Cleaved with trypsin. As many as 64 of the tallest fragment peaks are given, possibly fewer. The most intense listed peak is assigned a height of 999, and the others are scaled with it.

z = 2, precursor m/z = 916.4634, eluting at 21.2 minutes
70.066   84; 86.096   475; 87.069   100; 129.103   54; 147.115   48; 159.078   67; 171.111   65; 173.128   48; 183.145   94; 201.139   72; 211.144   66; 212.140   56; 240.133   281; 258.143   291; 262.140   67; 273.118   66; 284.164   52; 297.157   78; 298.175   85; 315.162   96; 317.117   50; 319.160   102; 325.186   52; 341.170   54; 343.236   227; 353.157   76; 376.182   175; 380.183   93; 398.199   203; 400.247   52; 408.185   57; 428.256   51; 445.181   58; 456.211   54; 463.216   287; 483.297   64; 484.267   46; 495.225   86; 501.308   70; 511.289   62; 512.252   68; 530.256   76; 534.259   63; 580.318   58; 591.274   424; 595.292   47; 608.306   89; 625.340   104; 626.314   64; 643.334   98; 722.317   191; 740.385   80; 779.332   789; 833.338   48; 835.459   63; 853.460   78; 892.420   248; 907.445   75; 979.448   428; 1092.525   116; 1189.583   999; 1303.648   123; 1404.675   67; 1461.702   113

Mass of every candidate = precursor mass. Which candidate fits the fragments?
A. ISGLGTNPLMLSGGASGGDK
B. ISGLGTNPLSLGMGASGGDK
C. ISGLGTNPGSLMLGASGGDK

Answer: B
b and y ions matched: 19 for A, 22 for B and 17 for C.

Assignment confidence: very high
Fragment assignments: 70.07 imm. P | 86.10 imm. L/I | 129.10 y1-H2O | 147.12 y1 | 159.08 internal GT | 171.11 internal GL | 173.13 a2 | 211.14 internal PL | 240.13 b3-H2O | 258.14 b3 | 262.14 y2 | 273.12 internal GTN | 298.18 internal PLS | 315.16 internal SGLG | 319.16 y3 | 325.19 internal NPL | 376.18 y4 | 428.26 b5 | 463.22 y5 | 511.29 b6-H2O | 534.26 y6 | 591.27 y7 | 595.29 y13(2+) | 625.34 b7-H2O | 626.31 b7-NH3 | 643.33 b7 | 722.32 y8 | 740.39 b8 | 779.33 y9 | 835.46 b9-H2O | 853.46 b9 | 892.42 y10 | 907.45 prec-H2O(2+) | 979.45 y11 | 1092.53 y12 | 1189.58 y13 | 1303.65 y14 | 1404.68 y15 | 1461.70 y16